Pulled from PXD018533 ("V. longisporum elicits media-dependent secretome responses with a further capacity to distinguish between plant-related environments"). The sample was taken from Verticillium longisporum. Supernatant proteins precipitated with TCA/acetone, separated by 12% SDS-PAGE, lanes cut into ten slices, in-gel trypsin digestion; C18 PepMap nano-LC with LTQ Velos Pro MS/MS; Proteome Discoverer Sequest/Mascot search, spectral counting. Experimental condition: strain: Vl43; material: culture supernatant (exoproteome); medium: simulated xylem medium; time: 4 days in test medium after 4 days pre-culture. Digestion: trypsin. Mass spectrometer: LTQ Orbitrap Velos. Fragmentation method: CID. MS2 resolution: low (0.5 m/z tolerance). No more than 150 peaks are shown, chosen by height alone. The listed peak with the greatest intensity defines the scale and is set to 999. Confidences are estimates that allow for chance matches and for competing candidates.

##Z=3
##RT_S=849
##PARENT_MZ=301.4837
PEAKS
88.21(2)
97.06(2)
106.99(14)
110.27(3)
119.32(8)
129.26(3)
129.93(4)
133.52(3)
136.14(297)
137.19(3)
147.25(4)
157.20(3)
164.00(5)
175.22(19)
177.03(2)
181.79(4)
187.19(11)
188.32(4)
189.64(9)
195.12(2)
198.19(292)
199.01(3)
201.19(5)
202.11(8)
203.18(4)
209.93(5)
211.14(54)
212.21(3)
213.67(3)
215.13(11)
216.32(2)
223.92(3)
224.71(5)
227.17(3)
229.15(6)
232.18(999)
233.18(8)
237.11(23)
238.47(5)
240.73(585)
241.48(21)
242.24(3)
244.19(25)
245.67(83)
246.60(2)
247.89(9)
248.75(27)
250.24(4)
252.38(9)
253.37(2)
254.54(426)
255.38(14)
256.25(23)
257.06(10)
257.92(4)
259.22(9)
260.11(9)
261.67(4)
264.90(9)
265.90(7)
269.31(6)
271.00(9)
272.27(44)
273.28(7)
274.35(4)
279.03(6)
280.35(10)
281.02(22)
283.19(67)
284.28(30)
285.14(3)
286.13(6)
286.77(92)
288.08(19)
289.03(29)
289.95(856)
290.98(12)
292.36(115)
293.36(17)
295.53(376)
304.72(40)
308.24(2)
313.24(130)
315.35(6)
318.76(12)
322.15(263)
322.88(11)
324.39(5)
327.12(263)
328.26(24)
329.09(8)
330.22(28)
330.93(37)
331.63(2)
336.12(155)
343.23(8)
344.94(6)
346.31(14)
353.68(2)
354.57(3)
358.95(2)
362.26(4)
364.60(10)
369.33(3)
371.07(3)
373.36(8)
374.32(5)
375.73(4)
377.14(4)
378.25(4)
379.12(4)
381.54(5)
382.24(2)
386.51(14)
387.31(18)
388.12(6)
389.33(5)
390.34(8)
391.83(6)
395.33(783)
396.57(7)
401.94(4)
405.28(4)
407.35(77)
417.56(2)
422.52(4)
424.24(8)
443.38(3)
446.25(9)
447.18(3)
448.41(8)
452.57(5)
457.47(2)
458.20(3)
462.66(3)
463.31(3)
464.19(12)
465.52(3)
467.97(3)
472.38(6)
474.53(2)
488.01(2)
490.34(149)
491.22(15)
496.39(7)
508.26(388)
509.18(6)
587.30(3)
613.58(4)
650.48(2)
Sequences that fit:
* KDYTYGR (confidence 0.99)
Chemical formula: C40H59N11O13; Bonds covered: 4 of 6; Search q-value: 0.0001; Measured neutral mass: 901.429 Da
Fragment annotation: 232.18 is y2; 395.33 is y3; 198.19 is y3^2; 248.75 is y4^2; 330.22 is y5^2; 244.19 is b2; 407.35 is b3; 508.26 is b4; 254.54 is b4^2; 336.12 is b5^2; 490.34 is b4-H2O; 245.67 is b4-H2O^2; 327.12 is b5-H2O^2; 295.53 is precursor-H2O^3; 136.14 is immonium Y; 491.22 is b4-H2O iso1; 509.18 is b4 iso1